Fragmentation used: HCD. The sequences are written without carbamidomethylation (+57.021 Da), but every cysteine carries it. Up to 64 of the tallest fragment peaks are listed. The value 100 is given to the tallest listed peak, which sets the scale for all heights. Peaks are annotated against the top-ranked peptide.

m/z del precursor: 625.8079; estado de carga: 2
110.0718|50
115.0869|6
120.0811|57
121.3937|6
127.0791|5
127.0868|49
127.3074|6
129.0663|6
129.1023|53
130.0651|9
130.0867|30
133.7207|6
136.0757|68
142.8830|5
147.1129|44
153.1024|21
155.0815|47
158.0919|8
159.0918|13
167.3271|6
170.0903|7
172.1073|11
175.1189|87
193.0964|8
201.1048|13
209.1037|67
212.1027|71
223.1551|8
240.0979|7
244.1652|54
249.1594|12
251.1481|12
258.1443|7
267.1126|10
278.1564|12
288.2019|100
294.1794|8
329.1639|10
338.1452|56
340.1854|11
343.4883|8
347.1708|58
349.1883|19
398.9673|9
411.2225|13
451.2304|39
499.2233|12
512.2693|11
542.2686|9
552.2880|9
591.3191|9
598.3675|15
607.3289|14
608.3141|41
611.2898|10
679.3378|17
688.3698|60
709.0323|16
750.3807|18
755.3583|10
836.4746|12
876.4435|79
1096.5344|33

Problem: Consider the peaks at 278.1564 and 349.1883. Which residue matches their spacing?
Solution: That is a gap of 71.0319, so it matches alanine (A) (residue mass 71.0371).

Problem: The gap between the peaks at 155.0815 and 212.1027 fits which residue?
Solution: Measured gap 57.0212 versus residue mass 57.0215: a match to glycine (G).

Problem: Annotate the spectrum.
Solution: 147.1129 y1 | 278.1564 y2 | 349.1883 y3 | 591.3191 y5 | 688.3698 y6 | 876.4435 y8 | 1096.5344 y10 | 155.0815 b2 | 212.1027 b3 | 129.1023 y1-H2O | 130.0867 y1-NH3 | 127.0868 a2 | 340.1854 int. PLE | 411.2225 int. PLEA | 136.0757 imm Y

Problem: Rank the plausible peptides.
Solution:
  GPGYSTPLEAMK | near certain, 99%

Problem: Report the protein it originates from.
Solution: Methanethiol oxidase (SELENBP1, Q13228), residues 9 to 20.

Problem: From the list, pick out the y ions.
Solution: y1, y2, y3, y5, y6, y8 and y10.

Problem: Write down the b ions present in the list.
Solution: b2 and b3.

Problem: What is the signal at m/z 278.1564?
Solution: m/z 278.1564 is assigned as y2, that is, the last 2 residues (MK), charge 1+.